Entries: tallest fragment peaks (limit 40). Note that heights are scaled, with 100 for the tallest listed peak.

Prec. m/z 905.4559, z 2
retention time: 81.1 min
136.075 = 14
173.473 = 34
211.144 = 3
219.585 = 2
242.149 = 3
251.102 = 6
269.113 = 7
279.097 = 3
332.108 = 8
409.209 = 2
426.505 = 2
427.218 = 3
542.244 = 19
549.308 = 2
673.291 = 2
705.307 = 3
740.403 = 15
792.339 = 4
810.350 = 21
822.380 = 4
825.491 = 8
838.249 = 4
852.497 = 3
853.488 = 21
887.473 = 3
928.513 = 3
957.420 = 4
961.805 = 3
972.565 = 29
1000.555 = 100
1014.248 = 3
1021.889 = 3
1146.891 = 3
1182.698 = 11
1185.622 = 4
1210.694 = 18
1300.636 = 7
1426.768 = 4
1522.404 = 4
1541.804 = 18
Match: IQDLNRIFPLSEDYS - high, 99%
Modified residues: none; Backbone bonds with an ion: 8 of 14; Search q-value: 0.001; Protein match: Serglycin (SRGN, P10124); Position in protein: 80-94; Species: Homo sapiens; Measured neutral mass: 1808.897 Da; Order taken from the database: I1-Q2, D3-R6, S11-E12, Y14-S15
Interpreted peaks:
Imm-Y	136.075
PL internal	211.144
b2	242.149
y2-H2O	251.102
y2	269.113
DY internal	279.097
SED internal	332.108
PLSE internal	427.218
PLSED internal	542.244
b9++	549.308
PLSEDY internal	705.307
b6	740.403
y7-H2O	792.339
y7	810.350
a7	825.491
b7	853.488
y8	957.420
a8	972.565
b8	1000.555
a10	1182.698
b10	1210.694
b12	1426.768
b13	1541.804

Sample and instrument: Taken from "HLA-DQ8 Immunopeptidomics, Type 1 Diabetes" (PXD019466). Organism of origin: Homo sapiens. Conditions of this sample: material: B lymphoblastoid cells (EBV-transformed), HLA-DQ8 immunopurified peptides; extract: anti-HLA-DQ immunoaffinity, acid elution. Protease digestion: not performed. Analysis was carried out on Orbitrap Fusion.